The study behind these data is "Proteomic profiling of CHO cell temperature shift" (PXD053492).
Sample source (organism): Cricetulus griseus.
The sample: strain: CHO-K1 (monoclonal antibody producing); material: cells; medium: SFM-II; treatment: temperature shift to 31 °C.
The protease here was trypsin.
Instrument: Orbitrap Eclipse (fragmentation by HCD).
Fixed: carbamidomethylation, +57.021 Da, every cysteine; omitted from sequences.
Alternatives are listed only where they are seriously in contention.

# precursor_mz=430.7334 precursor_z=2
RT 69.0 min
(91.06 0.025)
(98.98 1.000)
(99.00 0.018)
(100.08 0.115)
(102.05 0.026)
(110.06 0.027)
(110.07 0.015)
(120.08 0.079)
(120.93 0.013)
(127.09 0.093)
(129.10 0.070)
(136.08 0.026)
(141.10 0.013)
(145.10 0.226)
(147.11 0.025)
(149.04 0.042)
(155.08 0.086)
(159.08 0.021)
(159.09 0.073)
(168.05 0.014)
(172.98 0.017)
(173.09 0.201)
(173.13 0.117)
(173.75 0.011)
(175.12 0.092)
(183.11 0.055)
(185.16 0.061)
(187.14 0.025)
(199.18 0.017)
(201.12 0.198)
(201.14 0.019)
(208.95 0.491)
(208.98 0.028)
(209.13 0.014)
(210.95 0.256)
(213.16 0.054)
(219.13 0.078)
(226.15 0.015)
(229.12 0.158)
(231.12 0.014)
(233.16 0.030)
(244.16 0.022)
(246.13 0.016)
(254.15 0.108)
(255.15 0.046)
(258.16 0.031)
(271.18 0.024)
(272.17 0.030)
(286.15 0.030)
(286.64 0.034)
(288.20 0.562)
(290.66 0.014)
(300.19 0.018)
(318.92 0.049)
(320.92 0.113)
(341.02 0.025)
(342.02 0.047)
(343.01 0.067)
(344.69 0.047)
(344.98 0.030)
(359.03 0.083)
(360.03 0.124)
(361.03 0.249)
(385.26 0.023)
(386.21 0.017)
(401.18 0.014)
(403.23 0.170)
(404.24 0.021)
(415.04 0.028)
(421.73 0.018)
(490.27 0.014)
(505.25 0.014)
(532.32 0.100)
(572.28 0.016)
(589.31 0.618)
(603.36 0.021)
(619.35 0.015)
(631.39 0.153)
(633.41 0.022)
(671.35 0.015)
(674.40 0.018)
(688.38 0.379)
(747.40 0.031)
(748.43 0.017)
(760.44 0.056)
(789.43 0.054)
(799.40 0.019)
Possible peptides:
* ATVWDLR [confident, 99%]
Modified residues: none; Explained intensity: 37%; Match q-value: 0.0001; Measured neutral mass: 859.452 Da
Identified fragments: 145.10: a2, 155.08: b2-H2O, 159.09: imm W, 173.09: b2, 175.12: y1, 244.16: a3, 254.15: b3-H2O, 271.18: y2-NH3, 286.15: y4-H2O++, 286.64: y4-NH3++, 288.20: y2, 344.69: y5++, 386.21: y3-NH3, 401.18: internal VWD, 403.23: y3, 421.73: p-H2O++, 572.28: y4-NH3, 589.31: y4, 671.35: y5-NH3, 688.38: y5, 789.43: y6
Looks chimeric with: VEVFLPR [z=2] - 229.12: b2, 272.17: y2, 385.26: y3, 532.32: y4, 631.39: y5, 760.44: y6